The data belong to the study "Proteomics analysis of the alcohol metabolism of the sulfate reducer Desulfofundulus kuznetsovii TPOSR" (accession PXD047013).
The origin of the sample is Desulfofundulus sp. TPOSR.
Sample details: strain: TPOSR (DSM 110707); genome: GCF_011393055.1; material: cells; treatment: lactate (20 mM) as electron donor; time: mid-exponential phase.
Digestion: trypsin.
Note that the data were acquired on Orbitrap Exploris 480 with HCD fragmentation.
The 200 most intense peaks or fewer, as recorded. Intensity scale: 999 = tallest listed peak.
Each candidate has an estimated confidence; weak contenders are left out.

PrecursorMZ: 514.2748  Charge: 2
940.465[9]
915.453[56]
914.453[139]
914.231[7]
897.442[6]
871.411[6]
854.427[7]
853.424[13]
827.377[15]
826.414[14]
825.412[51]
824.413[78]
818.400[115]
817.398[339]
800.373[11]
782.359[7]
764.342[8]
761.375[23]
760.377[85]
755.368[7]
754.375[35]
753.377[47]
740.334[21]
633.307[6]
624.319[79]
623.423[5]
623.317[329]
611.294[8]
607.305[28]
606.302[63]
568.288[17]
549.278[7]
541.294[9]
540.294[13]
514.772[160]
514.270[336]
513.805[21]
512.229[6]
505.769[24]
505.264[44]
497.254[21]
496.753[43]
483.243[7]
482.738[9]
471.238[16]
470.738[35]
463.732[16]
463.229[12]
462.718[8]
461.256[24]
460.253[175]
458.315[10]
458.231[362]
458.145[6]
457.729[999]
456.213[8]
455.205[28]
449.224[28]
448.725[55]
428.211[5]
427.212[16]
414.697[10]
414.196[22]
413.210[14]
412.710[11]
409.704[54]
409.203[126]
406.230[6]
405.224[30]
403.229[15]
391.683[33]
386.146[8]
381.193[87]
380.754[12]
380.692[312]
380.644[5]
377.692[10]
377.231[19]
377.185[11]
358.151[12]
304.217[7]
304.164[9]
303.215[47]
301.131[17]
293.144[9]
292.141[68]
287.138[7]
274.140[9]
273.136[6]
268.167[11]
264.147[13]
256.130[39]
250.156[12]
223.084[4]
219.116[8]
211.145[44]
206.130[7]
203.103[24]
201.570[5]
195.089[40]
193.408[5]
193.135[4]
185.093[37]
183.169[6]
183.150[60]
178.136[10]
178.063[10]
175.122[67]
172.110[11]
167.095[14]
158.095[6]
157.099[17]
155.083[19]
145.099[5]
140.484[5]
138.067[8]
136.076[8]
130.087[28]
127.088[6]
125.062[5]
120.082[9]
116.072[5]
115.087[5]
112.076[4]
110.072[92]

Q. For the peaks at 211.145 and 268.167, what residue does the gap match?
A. Observed difference: 57.022. Matching residue: glycine (G). Residue mass: 57.021.

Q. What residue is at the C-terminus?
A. R (arginine).

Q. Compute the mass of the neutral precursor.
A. That works out to 1026.535 Da: (m/z − 1.00728) × 2.

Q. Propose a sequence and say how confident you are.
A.
1. LPGHYGVER [very likely, 90%]

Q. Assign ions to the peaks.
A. 457.729 y8++, 458.231 y8++ isotope, 817.398 y7, 514.270 precursor++, 623.317 y5, 380.692 y6++, 460.253 y4, 514.772 precursor++ isotope, 914.453 y8, 409.203 y7++, 818.400 y7 isotope, 110.072 imm. H, 381.193 y6++ isotope, 760.377 y6, 624.319 y5 isotope, 292.141 internal PGH, 183.150 a2, 915.453 y8 isotope, 448.725 y8-H2O++, 409.704 y7++ isotope, 211.145 b2, 505.264 precursor-H2O++, 195.089 internal GH, 405.224 b4, 449.224 y8-H2O++ isotope, 455.205 internal PGHY, 505.769 precursor-H2O++ isotope, 461.256 y4 isotope, 761.375 y6 isotope, 155.083 internal PG, 377.231 a4, 568.288 b5, 157.099 internal GV, 301.131 internal HY, 427.212 b8++, 403.229 y3, 167.095 internal GH-CO, 853.424 b8, 540.294 a5, 358.151 internal GHY, 250.156 b3-H2O, 268.167 b3, 800.373 y7-NH3, 541.294 a5 isotope, 293.144 internal PGH isotope, 304.164 y2, 611.294 internal PGHYGV, 456.213 internal PGHY isotope, 136.076 imm. Y, 287.138 y2-NH3, 854.427 b8 isotope, 273.136 internal HY-CO, 512.229 internal PGHYG, 158.095 y1-NH3, 406.230 b4 isotope, 127.088 internal PG-CO, 193.135 b2-H2O
Likely co-fragmented peptide: TTAFGMDKR, charge 2, m/z 513.76; its peaks: 203.103 b2, 274.140 b3, 303.215 y2, 606.302 y5, 753.377 y6, 824.413 y7